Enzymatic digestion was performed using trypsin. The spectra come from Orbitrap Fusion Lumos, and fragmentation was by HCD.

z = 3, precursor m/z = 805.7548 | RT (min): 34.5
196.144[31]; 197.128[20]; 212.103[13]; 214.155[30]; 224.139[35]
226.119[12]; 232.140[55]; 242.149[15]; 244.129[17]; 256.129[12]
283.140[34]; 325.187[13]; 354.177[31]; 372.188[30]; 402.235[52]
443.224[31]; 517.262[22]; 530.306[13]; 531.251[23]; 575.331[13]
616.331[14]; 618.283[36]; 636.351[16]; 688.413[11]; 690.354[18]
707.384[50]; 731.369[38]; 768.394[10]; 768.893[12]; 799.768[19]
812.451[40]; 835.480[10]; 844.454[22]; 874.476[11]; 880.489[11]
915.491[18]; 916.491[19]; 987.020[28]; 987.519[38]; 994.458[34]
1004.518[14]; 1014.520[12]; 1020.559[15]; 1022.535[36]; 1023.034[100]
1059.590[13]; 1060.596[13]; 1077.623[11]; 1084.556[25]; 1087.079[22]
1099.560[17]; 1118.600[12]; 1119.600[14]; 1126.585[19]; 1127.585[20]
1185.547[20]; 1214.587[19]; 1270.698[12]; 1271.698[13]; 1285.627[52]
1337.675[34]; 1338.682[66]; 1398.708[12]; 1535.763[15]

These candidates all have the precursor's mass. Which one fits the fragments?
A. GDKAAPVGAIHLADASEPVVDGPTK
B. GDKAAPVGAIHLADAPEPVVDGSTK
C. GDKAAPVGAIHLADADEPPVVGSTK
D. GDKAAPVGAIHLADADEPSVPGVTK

GDKAAPVGAIHLADASEPVVDGPTK, candidate A.

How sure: 99%
What each peak is: 256.13 (internal GPT), 283.14 (b3-H2O), 325.19 (internal APVG), 354.18 (b4-H2O), 372.19 (b4), 402.24 (y4), 443.22 (b5), 517.26 (y5), 575.33 (internal PVGAIH), 616.33 (y6), 768.39 (y15²⁺), 768.89 (y15²⁺ iso1), 812.45 (y8), 880.49 (b10), 987.02 (y20²⁺), 987.52 (y20²⁺ iso1), 1022.54 (y21²⁺), 1084.56 (b23²⁺), 1099.56 (y11), 1214.59 (y12), 1285.63 (y13), 1398.71 (y14), 1535.76 (y15)
Apparently also in the isolation window: QLKPGARPLDPNPNALLSPSDGR/3 at m/z 805.10, with 232.14 (y2), 242.15 (b2), 531.25 (y5), 618.28 (y6), 731.37 (y7), 844.45 (y8), 915.49 (y9), 1126.59 (y11), 1337.68 (y13)